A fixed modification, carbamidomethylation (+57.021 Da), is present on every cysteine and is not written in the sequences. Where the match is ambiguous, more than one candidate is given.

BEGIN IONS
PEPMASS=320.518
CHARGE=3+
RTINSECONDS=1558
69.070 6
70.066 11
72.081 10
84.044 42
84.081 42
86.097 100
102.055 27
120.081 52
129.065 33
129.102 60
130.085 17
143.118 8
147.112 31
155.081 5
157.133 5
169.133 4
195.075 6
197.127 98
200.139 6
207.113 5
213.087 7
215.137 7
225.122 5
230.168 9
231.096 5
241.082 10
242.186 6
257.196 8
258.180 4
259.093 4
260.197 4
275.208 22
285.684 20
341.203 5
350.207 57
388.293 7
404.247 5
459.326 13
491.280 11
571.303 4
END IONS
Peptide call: EIEEAIKK (prob. 0.99)
Modifications: none; Formula: C42H74N10O15; Intensity explained: 64%; Backbone bonds with an ion: 4 of 7; Neutral mass: 958.532 Da
Fragment matches: 147.112: y1 | 275.208: y2 | 388.293: y3 | 459.326: y4 | 230.168: y4++ | 129.102: y1-H2O | 130.085: y1-NH3 | 257.196: y2-H2O | 258.180: y2-NH3 | 285.684: y5-H2O++ | 350.207: y6-H2O++ | 225.122: b2-H2O | 102.055: a1 | 215.137: a2 | 231.096: internal-EE-CO | 241.082: internal-EE-H2O | 242.186: internal-IK | 259.093: internal-EE | 84.044: imm(E-H2O) | 84.081: imm(K-NH3) | 86.097: imm(L/I)

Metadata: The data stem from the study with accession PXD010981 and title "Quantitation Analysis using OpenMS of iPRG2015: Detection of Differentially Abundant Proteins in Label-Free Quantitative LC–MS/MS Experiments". In terms of species, the sample is from Saccharomyces cerevisiae. Sample details: strain: S288c (ATCC 204508); material: tryptic digest of whole cells with spiked-in protein digests; spike-in mixture: sample 1. The protease used was trypsin. Acquisition: HCD on Q Exactive.